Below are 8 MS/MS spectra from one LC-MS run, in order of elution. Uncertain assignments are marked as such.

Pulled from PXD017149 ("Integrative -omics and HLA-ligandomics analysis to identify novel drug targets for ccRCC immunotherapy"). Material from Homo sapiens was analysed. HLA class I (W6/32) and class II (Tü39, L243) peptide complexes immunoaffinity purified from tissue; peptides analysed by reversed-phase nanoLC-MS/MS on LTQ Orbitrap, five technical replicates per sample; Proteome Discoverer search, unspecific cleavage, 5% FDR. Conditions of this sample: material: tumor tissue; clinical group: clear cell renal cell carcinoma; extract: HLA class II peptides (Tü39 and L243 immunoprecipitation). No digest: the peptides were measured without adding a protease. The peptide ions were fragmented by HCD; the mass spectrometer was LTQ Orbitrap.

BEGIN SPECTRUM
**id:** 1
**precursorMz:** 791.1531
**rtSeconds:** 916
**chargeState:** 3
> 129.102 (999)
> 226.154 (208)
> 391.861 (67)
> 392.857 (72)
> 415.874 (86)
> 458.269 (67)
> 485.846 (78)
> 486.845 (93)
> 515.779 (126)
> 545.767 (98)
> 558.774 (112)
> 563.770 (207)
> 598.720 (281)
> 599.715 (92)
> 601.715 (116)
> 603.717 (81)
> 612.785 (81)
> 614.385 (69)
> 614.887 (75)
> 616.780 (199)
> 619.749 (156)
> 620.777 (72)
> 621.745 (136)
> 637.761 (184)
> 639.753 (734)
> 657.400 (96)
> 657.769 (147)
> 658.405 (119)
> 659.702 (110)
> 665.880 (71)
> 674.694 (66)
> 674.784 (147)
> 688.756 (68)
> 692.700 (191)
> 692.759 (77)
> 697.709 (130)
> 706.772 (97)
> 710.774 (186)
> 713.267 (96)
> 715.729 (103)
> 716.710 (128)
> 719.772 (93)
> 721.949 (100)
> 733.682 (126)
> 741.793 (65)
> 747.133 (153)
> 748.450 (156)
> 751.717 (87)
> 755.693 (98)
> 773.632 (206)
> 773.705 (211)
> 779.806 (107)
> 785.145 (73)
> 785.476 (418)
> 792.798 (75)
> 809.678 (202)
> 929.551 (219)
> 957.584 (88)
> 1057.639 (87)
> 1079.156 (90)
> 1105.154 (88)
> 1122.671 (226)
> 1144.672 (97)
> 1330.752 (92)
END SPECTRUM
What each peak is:
precursor-NH3+++ 785.48
y8 929.55
y20+++ 748.45
b13++ 721.95
y10 1144.67
b7 657.40
y11 1330.75
y16++ 957.58
y9 1057.64
b11++ isotope 614.89
precursor-H2O+++ 785.15
y11++ 665.88
b11++ 614.39
b5 458.27
Matches:
- KSGGKAKKKKWSKGKVRDKLN (90%)
Monoisotopic mass: 2370.4336 Da
Order not fixed by the main ion series: S2-K5, A6-K7, G14-N21

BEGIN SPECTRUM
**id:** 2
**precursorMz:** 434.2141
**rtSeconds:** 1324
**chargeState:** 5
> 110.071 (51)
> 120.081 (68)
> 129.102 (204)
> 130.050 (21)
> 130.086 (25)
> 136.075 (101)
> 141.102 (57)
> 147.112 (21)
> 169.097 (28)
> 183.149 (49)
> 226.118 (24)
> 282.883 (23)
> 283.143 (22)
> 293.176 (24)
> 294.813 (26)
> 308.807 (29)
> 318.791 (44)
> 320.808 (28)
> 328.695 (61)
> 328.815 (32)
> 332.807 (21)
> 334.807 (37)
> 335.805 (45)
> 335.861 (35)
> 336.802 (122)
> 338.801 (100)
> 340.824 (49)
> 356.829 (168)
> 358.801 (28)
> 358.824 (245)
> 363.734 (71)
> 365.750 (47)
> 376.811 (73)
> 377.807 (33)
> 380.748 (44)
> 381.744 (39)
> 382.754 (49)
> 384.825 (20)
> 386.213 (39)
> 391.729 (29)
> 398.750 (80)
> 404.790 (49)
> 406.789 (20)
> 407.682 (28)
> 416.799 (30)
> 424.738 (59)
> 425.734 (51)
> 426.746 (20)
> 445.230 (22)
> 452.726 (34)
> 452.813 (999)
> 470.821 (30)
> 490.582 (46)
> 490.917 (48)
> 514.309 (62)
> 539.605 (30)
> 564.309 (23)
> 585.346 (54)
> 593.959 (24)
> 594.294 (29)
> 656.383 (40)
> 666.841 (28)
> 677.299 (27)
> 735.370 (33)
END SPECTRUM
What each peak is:
Imm-Y 136.08
Imm-F 120.08
y5 514.31
y7++ 328.70
y6 585.35
Imm-H 110.07
y14+++ isotope 490.92
y14+++ 490.58
y7 656.38
y4 386.21
y14++ 735.37
y15+++ 539.61
y16+++ isotope 594.29
y13++ 666.84
y6++ 293.18
y16+++ 593.96
Matches:
- GSDKYFHARGNYDAAKRGPG (90%)
Monoisotopic mass: 2166.0355 Da
Order not fixed by the main ion series: G1-K4, A8-D13, R17-G20

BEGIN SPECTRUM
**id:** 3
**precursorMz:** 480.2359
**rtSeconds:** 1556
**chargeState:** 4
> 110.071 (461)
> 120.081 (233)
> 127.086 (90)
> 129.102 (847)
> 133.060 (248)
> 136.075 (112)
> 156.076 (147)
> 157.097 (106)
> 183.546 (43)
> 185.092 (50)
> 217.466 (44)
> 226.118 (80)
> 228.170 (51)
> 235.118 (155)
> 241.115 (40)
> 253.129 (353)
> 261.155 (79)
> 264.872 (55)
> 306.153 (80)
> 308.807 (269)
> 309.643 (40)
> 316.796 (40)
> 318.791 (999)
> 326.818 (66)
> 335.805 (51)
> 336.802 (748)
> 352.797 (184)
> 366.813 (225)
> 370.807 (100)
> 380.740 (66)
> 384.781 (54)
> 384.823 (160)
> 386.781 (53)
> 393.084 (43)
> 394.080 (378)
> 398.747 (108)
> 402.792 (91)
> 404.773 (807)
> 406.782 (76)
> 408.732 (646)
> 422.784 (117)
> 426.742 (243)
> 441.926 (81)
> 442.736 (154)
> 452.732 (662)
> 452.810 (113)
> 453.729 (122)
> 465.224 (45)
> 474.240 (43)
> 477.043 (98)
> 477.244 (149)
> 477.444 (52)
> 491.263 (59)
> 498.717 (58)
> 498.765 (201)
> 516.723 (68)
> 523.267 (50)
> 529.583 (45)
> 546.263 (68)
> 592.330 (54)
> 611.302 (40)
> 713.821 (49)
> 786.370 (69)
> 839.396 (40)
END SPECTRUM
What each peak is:
Imm-H 110.07
y2 253.13
y2-H2O 235.12
y1 156.08
b8-H2O++ 453.73
Imm-Y 136.08
a2 157.10
y7 786.37
y10++ 546.26
b2 185.09
y5++ 309.64
y4++ 241.12
Matches:
- SPQYLTHPAHPAHPMPH (90%)
Monoisotopic mass: 1916.9104 Da
Order not fixed by the main ion series: S1-P2, Q3-H7, P8-H10, P11-A12, P14-M15

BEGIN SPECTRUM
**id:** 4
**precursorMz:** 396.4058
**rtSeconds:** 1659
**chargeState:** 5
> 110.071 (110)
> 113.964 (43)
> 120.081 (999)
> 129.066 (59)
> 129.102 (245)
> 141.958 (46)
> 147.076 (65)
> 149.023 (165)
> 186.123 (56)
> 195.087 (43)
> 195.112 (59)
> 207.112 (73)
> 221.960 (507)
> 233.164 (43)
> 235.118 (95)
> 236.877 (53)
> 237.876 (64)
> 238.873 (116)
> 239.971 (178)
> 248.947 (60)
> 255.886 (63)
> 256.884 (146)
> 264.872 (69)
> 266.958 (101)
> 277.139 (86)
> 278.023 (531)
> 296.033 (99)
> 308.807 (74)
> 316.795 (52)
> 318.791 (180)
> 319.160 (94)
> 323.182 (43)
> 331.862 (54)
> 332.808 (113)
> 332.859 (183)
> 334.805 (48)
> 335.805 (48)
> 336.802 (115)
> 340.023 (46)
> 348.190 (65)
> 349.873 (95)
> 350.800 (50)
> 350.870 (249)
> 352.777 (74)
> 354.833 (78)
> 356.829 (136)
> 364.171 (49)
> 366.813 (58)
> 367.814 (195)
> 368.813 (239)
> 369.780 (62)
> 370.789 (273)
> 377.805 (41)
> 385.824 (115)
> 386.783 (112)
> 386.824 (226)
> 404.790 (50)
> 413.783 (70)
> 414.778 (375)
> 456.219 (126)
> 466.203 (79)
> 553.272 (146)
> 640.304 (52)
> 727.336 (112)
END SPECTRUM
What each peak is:
Imm-F 120.08
y16^5 370.79
y5 553.27
y4 456.22
y7 727.34
Imm-H 110.07
y3 319.16
y5++ 277.14
internal-LFS 348.19
y6 640.30
y7++ 364.17
internal-HGK 323.18
Matches:
- KDKSKEFQLFSSPHGKD (90%)
Monoisotopic mass: 1976.9956 Da
Order not fixed by the main ion series: D2-F10, G15-D17

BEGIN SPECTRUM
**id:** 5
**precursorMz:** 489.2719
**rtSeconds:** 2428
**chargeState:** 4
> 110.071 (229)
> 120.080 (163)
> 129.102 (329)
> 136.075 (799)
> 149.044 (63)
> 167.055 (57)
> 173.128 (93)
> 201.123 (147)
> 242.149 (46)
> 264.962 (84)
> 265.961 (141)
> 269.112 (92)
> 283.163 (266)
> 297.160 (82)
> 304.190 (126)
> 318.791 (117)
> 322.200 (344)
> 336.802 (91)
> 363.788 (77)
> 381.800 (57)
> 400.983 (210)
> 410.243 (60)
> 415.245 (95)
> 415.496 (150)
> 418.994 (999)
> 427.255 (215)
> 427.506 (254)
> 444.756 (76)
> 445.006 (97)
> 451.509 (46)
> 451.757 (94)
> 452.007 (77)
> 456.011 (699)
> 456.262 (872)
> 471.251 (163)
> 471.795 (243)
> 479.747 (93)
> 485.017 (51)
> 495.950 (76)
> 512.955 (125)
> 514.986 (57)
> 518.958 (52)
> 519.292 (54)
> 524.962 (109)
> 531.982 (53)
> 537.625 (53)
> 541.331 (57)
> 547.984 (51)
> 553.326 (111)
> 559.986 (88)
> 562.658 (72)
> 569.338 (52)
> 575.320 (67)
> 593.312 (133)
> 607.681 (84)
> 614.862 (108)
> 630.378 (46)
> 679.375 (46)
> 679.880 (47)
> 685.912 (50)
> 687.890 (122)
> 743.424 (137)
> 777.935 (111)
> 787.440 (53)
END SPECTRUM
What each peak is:
Imm-Y 136.08
Imm-H 110.07
Imm-F 120.08
a2 201.12
b12++ 743.42
b5 593.31
b13-H2O++ 777.94
b13+++ 524.96
y2 269.11
b5++ 297.16
b12+++ 495.95
b14+++ 562.66
b9++ 569.34
precursor-NH3++++ 485.02
b11++ isotope 679.88
b11++ 679.38
Matches:
- DIRAHFKRLYGKSLYS (90%)
Monoisotopic mass: 1953.0585 Da
Order not fixed by the main ion series: D1-H5, F6-L9, Y10-G11, Y15-S16

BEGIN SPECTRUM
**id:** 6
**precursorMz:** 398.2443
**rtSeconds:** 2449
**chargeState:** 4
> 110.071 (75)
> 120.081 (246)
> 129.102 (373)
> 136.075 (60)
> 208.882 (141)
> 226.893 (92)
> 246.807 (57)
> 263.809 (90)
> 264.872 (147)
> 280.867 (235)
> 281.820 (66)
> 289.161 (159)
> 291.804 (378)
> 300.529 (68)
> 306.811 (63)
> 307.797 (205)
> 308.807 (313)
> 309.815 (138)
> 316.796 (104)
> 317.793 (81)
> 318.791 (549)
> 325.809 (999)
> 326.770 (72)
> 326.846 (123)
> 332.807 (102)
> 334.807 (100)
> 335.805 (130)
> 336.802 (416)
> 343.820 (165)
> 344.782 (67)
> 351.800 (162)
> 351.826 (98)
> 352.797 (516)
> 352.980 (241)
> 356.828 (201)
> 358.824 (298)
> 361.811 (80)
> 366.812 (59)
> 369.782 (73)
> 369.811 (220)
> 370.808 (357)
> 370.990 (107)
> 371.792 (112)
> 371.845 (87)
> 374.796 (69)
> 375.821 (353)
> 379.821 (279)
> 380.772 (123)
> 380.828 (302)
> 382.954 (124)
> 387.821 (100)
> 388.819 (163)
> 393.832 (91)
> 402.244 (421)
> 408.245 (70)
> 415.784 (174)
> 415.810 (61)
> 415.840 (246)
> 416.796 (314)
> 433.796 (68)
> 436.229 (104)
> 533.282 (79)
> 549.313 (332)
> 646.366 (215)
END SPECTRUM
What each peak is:
y3 402.24
b2++ 129.10
y4 549.31
Imm-F 120.08
y5 646.37
Matches:
- KKTTMKIIPFNRL (90%)
Monoisotopic mass: 1588.9487 Da
Order not fixed by the main ion series: T3-I8, N11-L13

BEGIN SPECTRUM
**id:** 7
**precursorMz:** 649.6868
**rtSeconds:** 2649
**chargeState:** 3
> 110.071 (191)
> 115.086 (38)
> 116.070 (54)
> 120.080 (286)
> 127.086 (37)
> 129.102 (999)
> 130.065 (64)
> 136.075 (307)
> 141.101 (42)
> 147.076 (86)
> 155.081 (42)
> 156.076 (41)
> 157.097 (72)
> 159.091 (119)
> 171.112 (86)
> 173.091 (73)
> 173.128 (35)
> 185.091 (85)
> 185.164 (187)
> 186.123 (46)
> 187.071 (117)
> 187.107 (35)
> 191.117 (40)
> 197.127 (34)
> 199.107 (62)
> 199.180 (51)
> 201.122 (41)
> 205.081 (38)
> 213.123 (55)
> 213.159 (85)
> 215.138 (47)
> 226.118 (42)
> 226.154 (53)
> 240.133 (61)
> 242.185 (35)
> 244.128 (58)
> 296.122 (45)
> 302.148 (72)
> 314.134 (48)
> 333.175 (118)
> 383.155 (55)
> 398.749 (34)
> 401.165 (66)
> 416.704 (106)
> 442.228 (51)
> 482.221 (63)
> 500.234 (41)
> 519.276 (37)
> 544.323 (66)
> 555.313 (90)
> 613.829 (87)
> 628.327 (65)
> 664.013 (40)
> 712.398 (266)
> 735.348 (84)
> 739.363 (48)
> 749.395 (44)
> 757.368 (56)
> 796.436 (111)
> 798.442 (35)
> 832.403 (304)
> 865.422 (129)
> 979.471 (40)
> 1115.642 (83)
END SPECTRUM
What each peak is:
y8 832.40
Imm-F 120.08
y3 333.18
y2-H2O 187.07
y8++ 416.70
b5 555.31
a2 171.11
y7 735.35
b10 1115.64
internal-PSES 401.17
internal-PSESVK 628.33
b2 199.11
b4 442.23
internal-PSE 314.13
internal-PSE-H2O 296.12
b14-H2O++ 749.40
internal-PSESV 500.23
y9 979.47
y2 205.08
y5 519.28
b7++ 398.75
Matches:
- TPKDIKLTAFPSESVKEG (99%)
Monoisotopic mass: 1946.0361 Da
Order not fixed by the main ion series: T1-P2, K3-D4, K6-L7, T8-A9, S12-E13, S14-V15, E17-G18

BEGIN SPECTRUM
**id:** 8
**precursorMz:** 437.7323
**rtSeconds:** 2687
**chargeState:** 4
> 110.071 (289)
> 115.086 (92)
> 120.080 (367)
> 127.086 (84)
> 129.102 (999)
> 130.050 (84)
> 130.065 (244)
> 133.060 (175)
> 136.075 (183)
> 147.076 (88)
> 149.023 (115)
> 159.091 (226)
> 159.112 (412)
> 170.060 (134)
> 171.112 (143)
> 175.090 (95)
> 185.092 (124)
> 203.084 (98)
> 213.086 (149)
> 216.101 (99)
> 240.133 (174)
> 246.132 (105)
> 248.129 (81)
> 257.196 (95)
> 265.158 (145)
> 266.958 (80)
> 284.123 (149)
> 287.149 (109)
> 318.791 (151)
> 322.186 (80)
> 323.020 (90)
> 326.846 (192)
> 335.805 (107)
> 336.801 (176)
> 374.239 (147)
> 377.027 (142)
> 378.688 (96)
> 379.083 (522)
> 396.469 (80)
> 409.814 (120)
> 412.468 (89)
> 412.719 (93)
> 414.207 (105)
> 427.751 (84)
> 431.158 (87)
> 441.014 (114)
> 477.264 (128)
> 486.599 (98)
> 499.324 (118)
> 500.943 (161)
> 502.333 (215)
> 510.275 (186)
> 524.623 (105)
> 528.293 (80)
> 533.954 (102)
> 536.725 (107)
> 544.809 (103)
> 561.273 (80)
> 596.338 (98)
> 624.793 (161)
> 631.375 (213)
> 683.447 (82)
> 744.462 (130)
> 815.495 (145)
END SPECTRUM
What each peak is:
y4 502.33
y5 631.38
y1 133.06
y3 374.24
y7 815.50
a2 171.11
y6 744.46
y10++ 544.81
y15++++ isotope 412.72
y15++++ 412.47
Matches:
- TPDAM(+15.99)KAAMALEKKLN (80%)
- TPDAMKAAM(+15.99)ALEKKLN (10%)